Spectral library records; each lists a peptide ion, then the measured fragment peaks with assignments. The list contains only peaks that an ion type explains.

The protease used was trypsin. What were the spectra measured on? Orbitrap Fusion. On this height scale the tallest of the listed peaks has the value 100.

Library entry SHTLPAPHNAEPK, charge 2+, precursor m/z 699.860
129.103 13.6 <y1-18>
225.098 100.0 <b2>
244.166 27.7 <y2>
308.134 51.7 <b3-18>
326.146 55.6 <b3>
355.197 11.5 <y3-18>
421.220 25.4 <b8^2>
439.231 14.9 <b4>
792.400 43.3 <y7>
960.490 99.3 <y9>
1073.580 11.7 <y10>
1174.628 27.2 <y11>
Probability: 0.99

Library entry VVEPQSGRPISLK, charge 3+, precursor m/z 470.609
129.102 42.6 <y1-18>
130.086 20.6 <y1-17>
147.113 42.6 <y1>
171.149 100.0 <a2>
199.144 34.9 <b2>
260.197 8.8 <y2>
347.229 10.5 <y3>
484.782 10.3 <y9-17^2>
541.820 87.6 <y10^2>
597.337 47.5 <y11-18^2>
606.345 9.0 <y11^2>
606.844 9.3 <y11^2 isotope>
680.320 11.9 <b7-17>
770.490 13.1 <y7>
857.521 44.7 <y8>
985.578 19.0 <y9>
1082.628 13.5 <y10>
Probability: 0.99